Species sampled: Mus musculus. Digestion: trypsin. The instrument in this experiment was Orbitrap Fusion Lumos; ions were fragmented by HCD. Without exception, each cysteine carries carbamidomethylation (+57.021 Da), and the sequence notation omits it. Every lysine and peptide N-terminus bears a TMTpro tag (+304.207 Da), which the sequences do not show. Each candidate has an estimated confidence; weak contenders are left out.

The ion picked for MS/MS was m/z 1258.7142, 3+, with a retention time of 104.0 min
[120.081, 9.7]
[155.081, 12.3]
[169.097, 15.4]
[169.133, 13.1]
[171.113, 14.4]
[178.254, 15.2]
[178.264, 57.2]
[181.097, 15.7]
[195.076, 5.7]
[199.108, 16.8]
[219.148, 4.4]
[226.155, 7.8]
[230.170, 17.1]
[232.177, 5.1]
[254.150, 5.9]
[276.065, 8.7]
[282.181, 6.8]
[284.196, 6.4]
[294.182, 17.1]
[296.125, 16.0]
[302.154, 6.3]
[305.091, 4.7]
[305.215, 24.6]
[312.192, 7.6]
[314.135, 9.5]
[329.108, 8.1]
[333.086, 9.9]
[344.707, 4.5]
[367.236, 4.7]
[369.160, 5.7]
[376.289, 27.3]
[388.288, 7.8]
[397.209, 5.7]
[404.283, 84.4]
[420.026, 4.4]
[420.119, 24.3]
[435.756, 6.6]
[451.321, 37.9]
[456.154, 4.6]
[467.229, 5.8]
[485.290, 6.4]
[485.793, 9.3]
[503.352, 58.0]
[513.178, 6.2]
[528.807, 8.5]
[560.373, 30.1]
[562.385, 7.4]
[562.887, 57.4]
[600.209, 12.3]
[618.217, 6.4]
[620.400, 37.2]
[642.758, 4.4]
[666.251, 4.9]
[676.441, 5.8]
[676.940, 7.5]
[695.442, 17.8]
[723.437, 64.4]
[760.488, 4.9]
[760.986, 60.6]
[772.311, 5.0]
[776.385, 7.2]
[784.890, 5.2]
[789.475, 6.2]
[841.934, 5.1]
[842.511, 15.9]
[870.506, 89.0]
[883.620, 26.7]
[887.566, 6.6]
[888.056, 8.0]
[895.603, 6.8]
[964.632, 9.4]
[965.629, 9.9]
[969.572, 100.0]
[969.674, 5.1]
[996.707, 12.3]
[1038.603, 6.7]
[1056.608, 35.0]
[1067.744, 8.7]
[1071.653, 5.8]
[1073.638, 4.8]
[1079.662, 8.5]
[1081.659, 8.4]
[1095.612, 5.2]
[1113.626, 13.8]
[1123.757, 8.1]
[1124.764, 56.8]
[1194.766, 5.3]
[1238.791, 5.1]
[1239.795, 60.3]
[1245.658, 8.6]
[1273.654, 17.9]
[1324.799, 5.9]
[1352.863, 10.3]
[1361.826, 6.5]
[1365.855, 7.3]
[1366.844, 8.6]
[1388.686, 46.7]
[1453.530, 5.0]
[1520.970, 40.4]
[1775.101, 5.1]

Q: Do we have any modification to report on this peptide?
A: Yes, list deamidation on N23.

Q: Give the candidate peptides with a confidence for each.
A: VVGYFVSGCDPTIMGIGPVPAIN(deam)GALKK
Match confidence: almost certain, 99%
Other contenders: nothing close

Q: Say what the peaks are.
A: immonium F at 120.081; int. GP at 155.081; int. PA at 169.097; int. GI at 171.113; int. PT-H2O at 181.097; int. PT at 199.108; int. GPV at 254.150; int. CD at 276.065; int. PAI at 282.181; int. PVP at 294.182; int. DPT-H2O at 296.125; int. IMG at 302.154; int. SGC at 305.091; cleaved tag at 305.215; int. PTI at 312.192; int. DPT at 314.135; int. GCD at 333.086; int. IGPV at 367.236; a1 at 376.289; int. PAIN(deam) at 397.209; b1 at 404.283; int. SGCD at 420.119; y1 at 451.321; int. VGYF at 467.229; b2 at 503.352; b3 at 560.373; y5++ at 562.887; y6++ at 620.400; y7++ at 676.940; a4 at 695.442; b4 at 723.437; y9++ at 760.986; a5 at 842.511; b5 at 870.506; y2 at 883.620; y12++ at 887.566; b6 at 969.572; y3 at 996.707; b7-H2O at 1038.603; b7 at 1056.608; y4 at 1067.744; b8-H2O at 1095.612; b8 at 1113.626; y5 at 1124.764; y6 at 1239.795; a9 at 1245.658; b9 at 1273.654; b10 at 1388.686; y9 at 1520.970

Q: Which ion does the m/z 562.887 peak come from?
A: The ion at m/z 562.887 is y5++, corresponding to the last 5 residues (GALKK), charge 2+.

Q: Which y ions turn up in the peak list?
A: y1, y2, y3, y4, y5, y6, y7, y9 and y12.

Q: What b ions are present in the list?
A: b1, b2, b3, b4, b5, b6, b7, b8, b9 and b10.

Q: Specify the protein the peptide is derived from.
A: 3-ketoacyl-CoA thiolase, mitochondrial (Acaa2, Q8BWT1), residues 279 to 306.